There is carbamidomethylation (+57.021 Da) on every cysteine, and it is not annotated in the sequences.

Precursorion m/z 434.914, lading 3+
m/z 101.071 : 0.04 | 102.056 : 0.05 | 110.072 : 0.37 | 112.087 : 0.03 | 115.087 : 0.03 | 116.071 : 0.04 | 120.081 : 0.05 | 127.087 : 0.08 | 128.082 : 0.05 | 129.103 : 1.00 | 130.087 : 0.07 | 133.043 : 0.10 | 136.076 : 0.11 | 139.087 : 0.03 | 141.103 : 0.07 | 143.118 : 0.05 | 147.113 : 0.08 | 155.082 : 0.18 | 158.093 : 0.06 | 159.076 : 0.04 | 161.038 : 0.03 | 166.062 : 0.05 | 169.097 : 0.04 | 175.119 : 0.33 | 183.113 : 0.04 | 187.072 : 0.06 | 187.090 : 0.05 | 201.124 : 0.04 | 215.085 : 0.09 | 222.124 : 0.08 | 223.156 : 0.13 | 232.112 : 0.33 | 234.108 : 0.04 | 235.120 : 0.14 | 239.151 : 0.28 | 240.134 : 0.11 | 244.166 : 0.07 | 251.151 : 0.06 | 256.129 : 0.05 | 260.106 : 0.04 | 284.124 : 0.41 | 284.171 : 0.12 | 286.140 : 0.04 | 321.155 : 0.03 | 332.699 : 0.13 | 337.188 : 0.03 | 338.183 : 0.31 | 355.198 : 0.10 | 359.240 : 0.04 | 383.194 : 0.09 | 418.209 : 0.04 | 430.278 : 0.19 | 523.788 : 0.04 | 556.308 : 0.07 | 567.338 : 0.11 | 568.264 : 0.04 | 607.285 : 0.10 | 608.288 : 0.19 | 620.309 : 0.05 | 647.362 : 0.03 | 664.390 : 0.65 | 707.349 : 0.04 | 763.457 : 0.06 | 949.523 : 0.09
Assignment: QKPGEVPHAALR
ID confidence: 99%
Modifications: none
Calculated monoisotopic mass: 1301.7204 Da
Intensity explained: 45%
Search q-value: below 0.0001
From protein: Translation initiation factor eIF2B subunit beta (NCU08952, Q1K6L3)
Species: Neurospora crassa
Order taken from the database: Q1-K2, G4-E5, A10-L11
Peak annotations:
* 101.071 = a1
* 102.056 = imm. E
* 110.072 = imm. H
* 112.087 = imm. R-NH3
* 120.081 = b2-H2O²⁺
* 158.093 = y1-NH3
* 169.097 = b3-NH3²⁺
* 175.119 = y1
* 239.151 = b2-H2O
* 240.134 = b2-NH3
* 284.124 = int PGE
* 284.171 = y5²⁺
* 286.140 = int GEV
* 332.699 = y6²⁺
* 337.188 = b3-NH3
* 359.240 = y3
* 383.194 = int PGEV
* 430.278 = y4
* 523.788 = y10²⁺
* 567.338 = y5
* 647.362 = y6-NH3
* 664.390 = y6
* 763.457 = y7
* 949.523 = y9

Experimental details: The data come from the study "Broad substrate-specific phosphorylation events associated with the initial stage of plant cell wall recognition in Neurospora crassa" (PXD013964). Species of origin: Neurospora crassa. Experimental condition: strain: FGSC 2489; genotype: wild type; medium: Vogel's salts, pre-grown on 2% sucrose; treatment: D-galacturonic acid + L-rhamnose; dose: 1 mM each; time: 2 minute. For digestion, trypsin was used. Acquisition instrument: Q Exactive.